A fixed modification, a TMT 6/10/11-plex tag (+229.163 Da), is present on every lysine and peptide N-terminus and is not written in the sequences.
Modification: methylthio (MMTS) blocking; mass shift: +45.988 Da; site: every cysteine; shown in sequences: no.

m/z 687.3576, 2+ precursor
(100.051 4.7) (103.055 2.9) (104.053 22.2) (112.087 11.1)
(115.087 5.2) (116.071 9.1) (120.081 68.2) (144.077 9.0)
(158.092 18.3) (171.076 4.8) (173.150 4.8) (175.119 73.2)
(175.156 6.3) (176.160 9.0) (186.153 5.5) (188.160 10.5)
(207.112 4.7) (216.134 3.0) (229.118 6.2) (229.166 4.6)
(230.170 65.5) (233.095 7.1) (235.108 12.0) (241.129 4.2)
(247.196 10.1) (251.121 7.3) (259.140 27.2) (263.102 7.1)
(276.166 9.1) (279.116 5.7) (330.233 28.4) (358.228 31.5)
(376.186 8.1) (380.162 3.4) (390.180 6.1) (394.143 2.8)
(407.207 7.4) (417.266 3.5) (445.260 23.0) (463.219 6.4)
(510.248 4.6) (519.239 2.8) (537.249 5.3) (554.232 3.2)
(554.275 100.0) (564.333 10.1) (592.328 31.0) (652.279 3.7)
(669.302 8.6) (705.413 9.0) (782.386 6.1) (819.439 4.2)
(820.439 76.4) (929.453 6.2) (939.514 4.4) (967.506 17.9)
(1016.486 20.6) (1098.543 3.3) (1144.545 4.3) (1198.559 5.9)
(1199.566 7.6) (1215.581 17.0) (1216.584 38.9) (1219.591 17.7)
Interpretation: QSFIDFMTR, firm, 99%
Mods: only the fixed ones | Formula: C59[13C]4H97N14[15N]O17S | Matched intensity: 79% | Bond coverage: 8 of 8 | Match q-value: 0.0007 | Protein's organism: Oryctolagus cuniculus | Cleavage: one end was not made by the enzyme
Peak annotations: 104.053 (immonium M), 112.087 (immonium R-NH3), 120.081 (immonium F), 158.092 (y1-NH3), 175.119 (y1), 207.112 (internal SF-CO), 229.118 (internal ID), 230.170 (intact tag), 233.095 (internal MT), 235.108 (internal SF), 251.121 (internal FM-CO), 259.140 (y2-NH3), 263.102 (internal DF), 276.166 (y2), 279.116 (internal FM), 330.233 (a1), 358.228 (b1), 376.186 (internal FID), 380.162 (internal FMT), 390.180 (y3-NH3), 394.143 (internal DFM), 407.207 (y3), 417.266 (a2), 445.260 (b2), 463.219 (internal SFID), 537.249 (y4-NH3), 554.275 (y4), 564.333 (a3), 592.328 (b3), 652.279 (y5-NH3), 669.302 (y5), 705.413 (b4), 782.386 (y6), 820.439 (b5), 929.453 (y7), 939.514 (a6), 967.506 (b6), 1016.486 (y8), 1098.543 (b7)

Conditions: The sample material stems from Oryctolagus cuniculus. Sample conditions: strain: New Zealand White; material: left ventricular myocardium; tmt channels: daunorubicin-treated and saline control, 3 animals each. Digestion of the proteins employed trypsin. MS/MS on Q Exactive, fragmentation by HCD.